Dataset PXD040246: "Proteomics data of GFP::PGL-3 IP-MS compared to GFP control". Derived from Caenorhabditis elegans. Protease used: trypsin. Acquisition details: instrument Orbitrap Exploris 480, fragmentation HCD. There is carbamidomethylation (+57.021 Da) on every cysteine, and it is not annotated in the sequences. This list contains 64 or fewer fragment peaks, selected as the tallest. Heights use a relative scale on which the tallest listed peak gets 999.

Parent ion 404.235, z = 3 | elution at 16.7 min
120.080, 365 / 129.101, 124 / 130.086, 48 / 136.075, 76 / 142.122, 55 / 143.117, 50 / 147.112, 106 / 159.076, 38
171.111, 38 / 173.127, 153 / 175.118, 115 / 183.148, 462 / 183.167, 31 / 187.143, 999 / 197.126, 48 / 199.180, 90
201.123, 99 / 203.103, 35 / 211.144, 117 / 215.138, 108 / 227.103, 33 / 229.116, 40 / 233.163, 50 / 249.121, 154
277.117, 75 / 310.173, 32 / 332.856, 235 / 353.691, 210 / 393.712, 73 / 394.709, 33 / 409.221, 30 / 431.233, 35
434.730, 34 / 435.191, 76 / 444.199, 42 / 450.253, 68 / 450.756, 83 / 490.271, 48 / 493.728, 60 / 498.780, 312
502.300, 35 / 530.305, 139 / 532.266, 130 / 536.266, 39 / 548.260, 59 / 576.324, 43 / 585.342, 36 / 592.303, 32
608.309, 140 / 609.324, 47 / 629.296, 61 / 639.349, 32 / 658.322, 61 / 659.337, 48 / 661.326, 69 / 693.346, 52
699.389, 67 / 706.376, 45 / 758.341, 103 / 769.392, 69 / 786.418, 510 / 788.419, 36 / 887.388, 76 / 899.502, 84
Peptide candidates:
1. TIPISNARPNK (prob. 99%)
Calculated monoisotopic mass: 1209.6830 Da
Matched intensity: 43%
Bond coverage: 6 of 10
Measured neutral mass: 1209.683 Da
Labelled peaks: 147.112 y1 | 585.342 y5 | 699.389 y6 | 786.418 y7 | 393.712 y7 2+ | 899.502 y8 | 450.253 y8 2+ | 498.780 y9 2+ | 332.856 y9 3+ | 215.138 b2 | 129.101 y1-H2O | 130.086 y1-NH3 | 769.392 y7-NH3 | 490.271 y9-NH3 2+ | 197.126 b2-H2O | 609.324 b6-NH3 | 187.143 a2